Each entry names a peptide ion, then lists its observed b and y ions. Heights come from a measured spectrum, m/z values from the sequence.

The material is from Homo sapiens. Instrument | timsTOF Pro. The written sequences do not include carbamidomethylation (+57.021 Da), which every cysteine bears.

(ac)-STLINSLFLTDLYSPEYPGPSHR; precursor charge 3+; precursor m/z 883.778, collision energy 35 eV
231.098: 70 b2; 325.672: 62 y6^2; 344.182: 43 b3; 407.204: 48 y7^2; 457.266: 57 b4
520.251: 36 y9^2; 553.284: 73 y5; 563.767: 43 y10^2; 571.309: 27 b5; 645.299: 54 y11^2
650.337: 49 y6; 658.341: 37 b6; 701.841: 72 y12^2; 771.425: 15 b7; 809.878: 39 y14^2
813.400: 30 y7; 866.420: 38 y15^2; 939.955: 34 y16^2; 1031.577: 34 b9; 1039.496: 61 y9
1040.013: 34 y18^2; 1097.034: 100 y19^2; 1126.528: 36 y10; 1132.625: 23 b10; 1153.576: 59 y20^2
1210.118: 41 y21^2; 1289.591: 23 y11

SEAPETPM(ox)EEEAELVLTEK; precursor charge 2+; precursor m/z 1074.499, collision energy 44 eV
377.203: 54 y3; 385.172: 57 b4; 490.287: 71 y4; 514.214: 100 b5; 589.356: 52 y5
615.262: 79 b6; 702.440: 64 y6; 712.315: 49 b7; 831.482: 48 y7; 859.350: 14 b8
902.519: 39 y8; 988.393: 61 b9; 1031.562: 29 y9; 1117.435: 63 b10; 1446.558: 14 b13
1533.735: 33 y13

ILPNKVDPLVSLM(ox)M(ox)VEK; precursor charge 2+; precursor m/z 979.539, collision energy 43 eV
566.366: 33 b5; 665.434: 100 b6; 669.295: 36 y5; 780.461: 56 b7; 869.411: 57 y7
1089.667: 94 b10; 1178.616: 13 y10; 1293.643: 43 y11; 1436.818: 54 b13

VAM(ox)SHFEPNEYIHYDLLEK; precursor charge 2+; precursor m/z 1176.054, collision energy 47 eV
405.180: 96 b4; 502.324: 15 y4; 542.239: 76 b5; 617.350: 97 y5; 689.308: 75 b6
780.414: 70 y6; 818.350: 100 b7; 917.473: 75 y7; 1158.488: 16 b10; 1322.663: 36 y10
1434.636: 34 b12

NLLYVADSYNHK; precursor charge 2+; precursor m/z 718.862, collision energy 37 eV
228.134: 49 b2; 284.172: 30 y2; 341.218: 100 b3; 398.215: 16 y3; 504.282: 26 b4
561.278: 9 y4; 603.350: 20 b5; 648.310: 56 y5; 763.337: 37 y6; 834.374: 53 y7
933.442: 85 y8; 1096.506: 61 y9; 1209.590: 17 y10

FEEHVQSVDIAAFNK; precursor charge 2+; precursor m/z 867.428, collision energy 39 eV
261.156: 100 y2; 406.161: 43 b3; 408.224: 93 y3; 479.261: 61 y4; 543.220: 91 b4
550.298: 88 y5; 642.288: 77 b5; 663.382: 59 y6; 770.347: 19 b6; 778.409: 40 y7
857.379: 27 b7; 877.478: 9 y8; 956.447: 25 b8; 964.510: 12 y9; 1071.474: 46 b9
1092.568: 36 y10; 1184.558: 24 b10; 1191.637: 44 y11; 1255.595: 21 b11; 1326.632: 31 b12
1328.696: 41 y12; 1473.701: 33 b13; 1587.744: 19 b14

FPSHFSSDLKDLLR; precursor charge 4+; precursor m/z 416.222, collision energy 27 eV
288.203: 37 y2; 322.708: 49 y5^2; 379.250: 71 y6^2; 401.287: 56 y3; 469.219: 49 b4
480.280: 27 y8^2; 516.314: 100 y4; 644.409: 39 y5; 757.493: 40 y6; 872.520: 49 y7
905.379: 30 b8; 1046.584: 27 y9; 1193.652: 6 y10

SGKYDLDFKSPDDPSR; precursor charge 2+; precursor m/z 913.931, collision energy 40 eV
262.151: 35 y2; 273.156: 46 b3; 359.204: 100 y3; 436.219: 28 b4; 474.231: 27 y4
551.246: 46 b5; 664.330: 33 b6; 686.310: 5 y6; 773.342: 41 y7; 779.357: 29 b7
901.437: 12 y8; 926.425: 23 b8; 1048.506: 12 y9; 1054.520: 10 b9; 1141.552: 15 b10
1163.533: 24 y10; 1276.617: 26 y11; 1353.632: 40 b12; 1391.644: 23 y12

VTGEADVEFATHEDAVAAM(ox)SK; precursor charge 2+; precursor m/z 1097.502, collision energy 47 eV
234.145: 55 y2; 258.145: 42 b3; 381.180: 31 y3; 387.187: 36 b4; 452.217: 100 y4
458.225: 66 b5; 523.254: 73 y5; 573.251: 60 b6; 622.323: 33 y6; 672.320: 42 b7
693.360: 34 y7; 801.362: 37 b8; 808.387: 25 y8; 937.430: 31 y9; 948.431: 20 b9
1019.468: 57 b10; 1074.488: 8 y10; 1120.516: 33 b11; 1175.536: 19 y11; 1246.573: 8 y12
1257.575: 32 b12; 1501.644: 46 b14; 1572.681: 8 b15

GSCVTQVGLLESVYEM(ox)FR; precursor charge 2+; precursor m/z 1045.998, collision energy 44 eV
305.091: 38 b3; 322.187: 30 y2; 404.160: 41 b4; 469.223: 39 y3; 505.208: 31 b5
598.265: 37 y4; 633.266: 94 b6; 732.334: 73 b7; 761.329: 100 y5; 789.356: 32 b8
860.397: 10 y6; 902.440: 28 b9; 947.429: 15 y7; 1015.524: 25 b10; 1076.472: 21 y8
1144.567: 4 b11; 1189.556: 26 y9; 1231.599: 8 b12; 1302.640: 19 y10; 1330.667: 26 b13
1359.661: 17 y11; 1458.730: 12 y12; 1586.788: 10 y13; 1687.836: 19 y14

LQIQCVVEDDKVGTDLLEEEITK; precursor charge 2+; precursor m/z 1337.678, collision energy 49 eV
355.234: 76 b3; 619.330: 76 y5; 841.460: 35 b7; 970.503: 38 b8; 974.540: 50 y8
1190.615: 100 y10; 1247.637: 31 y11